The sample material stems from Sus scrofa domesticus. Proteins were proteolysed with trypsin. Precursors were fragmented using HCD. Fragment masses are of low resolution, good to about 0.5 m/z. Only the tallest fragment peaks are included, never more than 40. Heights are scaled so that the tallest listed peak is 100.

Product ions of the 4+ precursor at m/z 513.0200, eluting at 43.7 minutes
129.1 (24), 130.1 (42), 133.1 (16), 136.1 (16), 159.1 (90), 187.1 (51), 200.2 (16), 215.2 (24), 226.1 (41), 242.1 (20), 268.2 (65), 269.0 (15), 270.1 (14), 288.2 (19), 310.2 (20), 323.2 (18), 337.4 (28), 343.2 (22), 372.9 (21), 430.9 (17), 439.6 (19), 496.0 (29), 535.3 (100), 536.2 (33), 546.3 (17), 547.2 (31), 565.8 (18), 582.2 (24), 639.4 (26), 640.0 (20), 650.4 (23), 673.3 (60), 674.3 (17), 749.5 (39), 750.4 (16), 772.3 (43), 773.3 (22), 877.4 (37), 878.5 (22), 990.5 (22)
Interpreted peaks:
mz,ion
310.2,y2+ +YK
535.3,y4+ +PK
268.2,y4++
650.4,y5+ +D
749.5,y6+ +V
877.4,y7+ +Q
990.5,y8+ +L
496.0,y8++
546.3,y9++ +T
639.4,y10++ +W
673.3,b6+
337.4,b6++
772.3,b7+ +V
129.1,y1-H2O+
130.1,y1-NH3+
136.1,immonium Y
159.1,immonium W
536.2,y4+ 13C
674.3,b6+ 13C
750.4,y6+ 13C
773.3,b7+ 13C
878.5,y7+ 13C
Candidates, best first:
  GPKTEC[+57.0215]VWTLQVDPKYK | confident
Modifications: carbamidomethylation on C6; Formula: C93H145N23O27S; Calculated mass: 2048.0401 Da; Error: +5.3 ppm; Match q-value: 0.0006; Observed mass: 2048.051 Da; Order not fixed by the main ion series: G1-C6, P14-K15, Y16-K17